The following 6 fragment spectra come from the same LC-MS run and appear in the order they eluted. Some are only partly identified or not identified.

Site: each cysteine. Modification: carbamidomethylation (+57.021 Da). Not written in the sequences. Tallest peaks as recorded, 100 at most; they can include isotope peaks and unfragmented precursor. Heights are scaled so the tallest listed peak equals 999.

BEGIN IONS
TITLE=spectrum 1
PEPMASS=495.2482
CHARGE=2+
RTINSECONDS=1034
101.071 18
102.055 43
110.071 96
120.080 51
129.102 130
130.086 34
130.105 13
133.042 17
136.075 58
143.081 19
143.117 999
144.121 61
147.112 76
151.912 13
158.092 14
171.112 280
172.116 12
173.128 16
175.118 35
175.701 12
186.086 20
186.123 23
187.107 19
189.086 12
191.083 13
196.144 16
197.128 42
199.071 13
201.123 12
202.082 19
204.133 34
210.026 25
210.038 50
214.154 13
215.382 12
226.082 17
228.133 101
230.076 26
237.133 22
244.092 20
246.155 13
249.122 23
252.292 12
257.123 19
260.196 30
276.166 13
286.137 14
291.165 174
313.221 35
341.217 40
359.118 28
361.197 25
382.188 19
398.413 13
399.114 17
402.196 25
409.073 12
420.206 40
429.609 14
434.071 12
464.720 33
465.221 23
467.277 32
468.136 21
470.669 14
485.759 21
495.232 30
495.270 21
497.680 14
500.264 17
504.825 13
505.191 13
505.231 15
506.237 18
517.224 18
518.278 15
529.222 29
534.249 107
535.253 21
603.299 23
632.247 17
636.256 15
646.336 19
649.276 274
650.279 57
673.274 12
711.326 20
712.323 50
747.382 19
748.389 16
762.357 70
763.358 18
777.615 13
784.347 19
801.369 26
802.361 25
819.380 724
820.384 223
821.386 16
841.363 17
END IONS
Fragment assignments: imm. E (102.06); y_1-H2O (129.10); y_1-NH3 (130.09); y_1-H2O isotope (130.11); a_2 (143.12); a_2 isotope (144.12); y_1 (147.11); b_2 (171.11); b_2 isotope (172.12); y_2-H2O (186.12); y_2-NH3 (187.11); int(DN-CO) (202.08); y_2 (204.13); int(NE-H2O) (226.08); b_3 (228.13); int(DN) (230.08); int(NE) (244.09); int(GID) (286.14); y_3 (291.17); a_4 (313.22); b_4 (341.22); int(DNE) (359.12); y_4-H2O (402.20); y_4 (420.21); y_5-NH3 (517.22); y_5 (534.25); y_5 isotope (535.25); y_6-NH3 (632.25); y_6 (649.28); y_6 isotope (650.28); y_7 (762.36); y_7 isotope (763.36); y_8-H2O (801.37); y_8-NH3 (802.36); y_8 (819.38); y_8 isotope (820.38); y_8 2nd isotope (821.39)
Rank 1: AVGIDNESGK
Confidence in the match: 99%
PTMs: none; Bonds covered: 8 of 9; Measured neutral mass: 988.482 Da

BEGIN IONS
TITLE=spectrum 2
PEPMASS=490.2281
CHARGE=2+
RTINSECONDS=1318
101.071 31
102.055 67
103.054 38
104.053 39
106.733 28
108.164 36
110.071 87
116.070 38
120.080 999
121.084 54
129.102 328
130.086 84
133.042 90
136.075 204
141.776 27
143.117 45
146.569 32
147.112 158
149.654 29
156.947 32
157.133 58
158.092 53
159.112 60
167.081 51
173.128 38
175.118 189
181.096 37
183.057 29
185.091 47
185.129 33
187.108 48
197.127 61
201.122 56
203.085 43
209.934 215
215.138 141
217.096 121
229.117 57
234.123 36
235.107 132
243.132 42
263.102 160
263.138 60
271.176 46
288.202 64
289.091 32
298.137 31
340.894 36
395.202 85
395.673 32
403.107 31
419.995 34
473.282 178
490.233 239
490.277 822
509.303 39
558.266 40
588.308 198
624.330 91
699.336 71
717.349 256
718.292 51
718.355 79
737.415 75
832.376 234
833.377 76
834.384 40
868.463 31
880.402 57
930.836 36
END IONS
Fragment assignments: imm. Q (101.07); imm. E (102.06); imm. F (120.08); imm. F isotope (121.08); y_1-NH3 (158.09); y_1 (175.12); a_2 (235.11); b_2 (263.10); y_2-NH3 (271.18); y_2 (288.20); y_4 (473.28); y_5 (588.31); y_6-H2O (699.34); y_6 (717.35); y_6 isotope (718.36); y_7 (832.38); y_7 isotope (833.38); y_7 2nd isotope (834.38)
Rank 1: FDEDGQLR
Confidence in the match: 99%
PTMs: none; Bonds covered: 6 of 7; Measured neutral mass: 978.442 Da

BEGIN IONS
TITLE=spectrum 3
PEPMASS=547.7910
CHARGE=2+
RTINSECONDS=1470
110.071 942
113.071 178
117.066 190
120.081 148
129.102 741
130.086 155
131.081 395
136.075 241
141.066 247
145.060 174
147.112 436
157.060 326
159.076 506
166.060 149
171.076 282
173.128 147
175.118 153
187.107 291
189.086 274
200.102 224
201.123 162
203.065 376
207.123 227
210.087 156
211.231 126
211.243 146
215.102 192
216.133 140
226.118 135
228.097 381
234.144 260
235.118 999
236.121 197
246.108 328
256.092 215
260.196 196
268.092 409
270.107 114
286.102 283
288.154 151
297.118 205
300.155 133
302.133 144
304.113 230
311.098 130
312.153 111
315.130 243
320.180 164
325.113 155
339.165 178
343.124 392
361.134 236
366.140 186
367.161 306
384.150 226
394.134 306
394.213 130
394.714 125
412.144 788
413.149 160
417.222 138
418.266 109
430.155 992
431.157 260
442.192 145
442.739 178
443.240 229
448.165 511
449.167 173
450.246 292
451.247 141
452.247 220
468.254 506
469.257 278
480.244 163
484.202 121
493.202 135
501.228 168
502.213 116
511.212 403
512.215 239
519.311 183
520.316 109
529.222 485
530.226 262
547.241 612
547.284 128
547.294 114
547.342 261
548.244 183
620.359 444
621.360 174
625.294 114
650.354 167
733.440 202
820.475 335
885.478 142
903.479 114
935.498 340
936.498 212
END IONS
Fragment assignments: y_1-H2O (129.10); y_1-NH3 (130.09); a_2 (131.08); b_2-H2O (141.07); y_1 (147.11); b_2 (159.08); a_3 (246.11); b_3-H2O (256.09); y_2 (260.20); b_4-H2O (343.12); b_4 (361.13); y_4 (418.27); y_9++ (468.25); y_5 (519.31); y_5 isotope (520.32); y_6 (620.36); y_6 isotope (621.36); y_7 (733.44); y_8 (820.48); y_9 (935.50); y_9 isotope (936.50)
Rank 1: ASDSLTTSALK as its M+1 isotope
Confidence in the match: 99%
PTMs: none; Bonds covered: 8 of 10; Measured neutral mass: 1093.567 Da (M+1 peak)

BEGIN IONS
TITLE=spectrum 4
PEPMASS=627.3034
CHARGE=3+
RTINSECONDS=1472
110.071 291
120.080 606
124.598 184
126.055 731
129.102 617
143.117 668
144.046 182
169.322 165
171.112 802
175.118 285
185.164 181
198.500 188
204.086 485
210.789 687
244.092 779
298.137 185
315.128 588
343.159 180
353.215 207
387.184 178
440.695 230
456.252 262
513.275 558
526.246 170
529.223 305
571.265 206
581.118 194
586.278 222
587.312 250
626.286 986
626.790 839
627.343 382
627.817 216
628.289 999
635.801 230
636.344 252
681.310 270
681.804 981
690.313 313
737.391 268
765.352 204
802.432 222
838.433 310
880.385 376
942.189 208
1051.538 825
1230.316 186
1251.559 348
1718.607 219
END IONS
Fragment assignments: imm. H (110.07); a_2 (143.12); b_2 (171.11); y_1 (175.12); b_4 (387.18); y_8++ (440.70); y_4 (456.25); y_5 (513.28); y_14-H2O++ (681.31); y_14-NH3++ (681.80); y_14++ (690.31); y_7 (765.35); y_8 (880.39); y_13 (1251.56)
Rank 1: VATDLQGGASVDDHGPSPR as its M+1 isotope
Confidence in the match: 99%
PTMs: none; Bonds covered: 9 of 18; Measured neutral mass: 1878.888 Da (M+1 peak)

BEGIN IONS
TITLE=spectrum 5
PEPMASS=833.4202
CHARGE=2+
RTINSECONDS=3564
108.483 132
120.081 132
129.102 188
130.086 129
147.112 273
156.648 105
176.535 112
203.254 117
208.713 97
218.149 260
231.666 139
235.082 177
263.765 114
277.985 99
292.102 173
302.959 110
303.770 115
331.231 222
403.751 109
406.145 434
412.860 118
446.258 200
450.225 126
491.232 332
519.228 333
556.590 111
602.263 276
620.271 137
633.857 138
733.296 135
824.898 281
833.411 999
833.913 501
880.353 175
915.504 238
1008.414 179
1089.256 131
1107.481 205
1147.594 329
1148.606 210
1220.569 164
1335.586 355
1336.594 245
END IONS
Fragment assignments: y_1-H2O (129.10); y_1-NH3 (130.09); y_1 (147.11); y_2 (218.15); b_2 (235.08); b_3 (292.10); y_3 (331.23); b_4 (406.15); y_4 (446.26); a_5 (491.23); b_5 (519.23); b_6-H2O (602.26); b_6 (620.27); b_7-H2O (733.30); precursor-NH3++ (824.90); precursor++ (833.41); precursor++ isotope (833.91); b_8 (880.35); y_8 (915.50); b_9 (1008.41); b_10 (1107.48); y_10 (1147.59); y_10 isotope (1148.61); b_11 (1220.57); b_12 (1335.59); b_12 isotope (1336.59)
Rank 1: HN[Ammonia-loss]GNITMEQVIDIAK
Confidence in the match: 70%
Other candidates: none of these [30%]
Measured neutral mass: 1664.826 Da

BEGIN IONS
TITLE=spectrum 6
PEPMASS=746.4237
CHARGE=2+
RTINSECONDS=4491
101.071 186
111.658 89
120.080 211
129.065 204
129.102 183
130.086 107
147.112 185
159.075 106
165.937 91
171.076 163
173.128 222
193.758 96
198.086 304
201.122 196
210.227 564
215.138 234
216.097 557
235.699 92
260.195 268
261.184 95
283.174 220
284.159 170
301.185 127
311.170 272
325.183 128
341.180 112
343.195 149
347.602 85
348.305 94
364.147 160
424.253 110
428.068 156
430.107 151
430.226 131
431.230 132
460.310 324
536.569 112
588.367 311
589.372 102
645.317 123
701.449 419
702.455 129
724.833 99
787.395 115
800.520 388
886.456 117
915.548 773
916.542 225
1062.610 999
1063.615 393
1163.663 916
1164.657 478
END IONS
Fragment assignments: a_2 (101.07); imm. F (120.08); b_2 (129.07); y_1-H2O (129.10); y_1-NH3 (130.09); y_1 (147.11); int(AS) (159.08); int(SL-CO) (173.13); b_3-H2O (198.09); int(SL) (201.12); int(LT) (215.14); b_3 (216.10); y_2 (260.20); b_4-H2O (311.17); int(LQT-H2O) (325.18); int(LQT) (343.20); int(TFD) (364.15); b_5 (430.23); y_4 (460.31); y_5 (588.37); y_5 isotope (589.37); y_6 (701.45); y_6 isotope (702.46); y_7 (800.52); b_9-H2O (886.46); y_8 (915.55); y_9 (1062.61); y_9 isotope (1063.62); y_10 (1163.66); y_10 isotope (1164.66)
Rank 1: GASLTFDVLQTVLK
Confidence in the match: 99%
PTMs: none; Bonds covered: 11 of 13; Measured neutral mass: 1490.833 Da

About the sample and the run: The sample was prepared from Actinia fragacea. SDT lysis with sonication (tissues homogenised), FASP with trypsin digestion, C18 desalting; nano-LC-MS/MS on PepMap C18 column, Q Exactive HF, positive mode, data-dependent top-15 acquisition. Conditions of this sample: extract: SDT buffer protein extract, trypsin digest. The proteins were cleaved with trypsin. The spectra were recorded on Q Exactive HF.